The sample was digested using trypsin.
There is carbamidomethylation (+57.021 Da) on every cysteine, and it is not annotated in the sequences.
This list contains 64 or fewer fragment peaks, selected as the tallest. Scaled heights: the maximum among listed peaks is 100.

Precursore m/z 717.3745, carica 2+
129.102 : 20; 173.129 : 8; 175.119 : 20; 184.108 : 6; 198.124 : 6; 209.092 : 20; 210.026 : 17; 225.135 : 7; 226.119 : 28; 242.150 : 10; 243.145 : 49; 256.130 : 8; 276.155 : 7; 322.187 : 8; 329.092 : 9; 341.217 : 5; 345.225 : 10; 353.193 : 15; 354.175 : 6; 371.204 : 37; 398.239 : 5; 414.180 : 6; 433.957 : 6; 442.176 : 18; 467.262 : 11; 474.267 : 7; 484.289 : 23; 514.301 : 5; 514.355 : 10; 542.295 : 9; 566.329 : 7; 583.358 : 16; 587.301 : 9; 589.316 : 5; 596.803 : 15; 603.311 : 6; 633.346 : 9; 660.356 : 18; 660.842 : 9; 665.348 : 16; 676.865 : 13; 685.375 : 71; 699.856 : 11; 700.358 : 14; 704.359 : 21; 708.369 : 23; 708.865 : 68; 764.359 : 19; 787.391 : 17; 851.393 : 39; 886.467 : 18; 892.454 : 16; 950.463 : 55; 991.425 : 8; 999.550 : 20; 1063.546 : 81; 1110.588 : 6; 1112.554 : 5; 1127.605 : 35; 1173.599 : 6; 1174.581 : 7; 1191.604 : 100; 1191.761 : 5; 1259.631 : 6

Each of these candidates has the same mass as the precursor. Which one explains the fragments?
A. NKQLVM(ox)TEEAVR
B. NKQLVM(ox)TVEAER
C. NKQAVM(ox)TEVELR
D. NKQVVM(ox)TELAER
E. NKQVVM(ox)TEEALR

A - NKQLVM(ox)TEEAVR.

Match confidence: 99%
Fragment matches: {"175.119": "y1", "345.225": "y3", "474.267": "y4", "603.311": "y5", "704.359": "y6", "851.393": "y7", "950.463": "y8", "1063.546": "y9", "1191.604": "y10", "660.356": "y11^2", "243.145": "b2", "371.204": "b3", "484.289": "b4", "583.358": "b5", "1259.631": "b11", "787.391": "y7-CH4SO", "886.467": "y8-CH4SO", "999.550": "y9-CH4SO", "1127.605": "y10-CH4SO", "1173.599": "y10-H2O", "1174.581": "y10-NH3", "587.301": "y10-H2O^2", "225.135": "b2-H2O", "226.119": "b2-NH3", "353.193": "b3-H2O", "354.175": "b3-NH3", "467.262": "b4-NH3", "566.329": "b5-NH3", "685.375": "p-CH4SO^2", "708.369": "p-H2O^2", "708.865": "p-NH3^2", "242.150": "QL internal", "341.217": "QLV internal"}